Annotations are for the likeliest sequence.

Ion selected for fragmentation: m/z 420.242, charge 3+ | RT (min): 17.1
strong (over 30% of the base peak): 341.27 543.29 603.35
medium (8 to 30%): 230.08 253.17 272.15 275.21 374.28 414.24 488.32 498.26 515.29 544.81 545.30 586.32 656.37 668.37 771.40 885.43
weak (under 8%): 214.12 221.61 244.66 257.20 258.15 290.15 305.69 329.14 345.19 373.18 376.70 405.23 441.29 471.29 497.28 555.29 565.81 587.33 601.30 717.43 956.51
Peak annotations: 275.21 [y2]; 374.28 [y3]; 488.32 [y4]; 244.66 [y4^2]; 603.35 [y5]; 544.81 [y9^2]; 414.24 [b3]; 543.29 [b4]; 272.15 [b4^2]; 656.37 [b5]; 771.40 [b6]; 885.43 [b7]; 257.20 [y2-18]; 471.29 [y4-17]; 586.32 [y5-17]; 515.29 [a4]; 214.12 [internal NV]; 230.08 [internal DN]; 329.14 [internal DNV]; 373.18 [internal RSE]
Potential peptides:
  (cam)-LRSEIDNVKK, probability 0.80
  LRSE(cam)IDNVKK, probability 0.05
Too few site-determining ions to place the modification firmly.
Protein: Keratin, type II cytoskeletal 1 (KRT1, P04264) | Protein positions: 408-417

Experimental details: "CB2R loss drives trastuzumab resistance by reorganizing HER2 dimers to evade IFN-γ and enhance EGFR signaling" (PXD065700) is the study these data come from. The specimen is from Homo sapiens. The sample: strain: HEK293T; material: cells; genotype: HER2 and HA-CB2R overexpression. enzyme=trypsin. Instrument used: Q Exactive. Fragmentation used: HCD.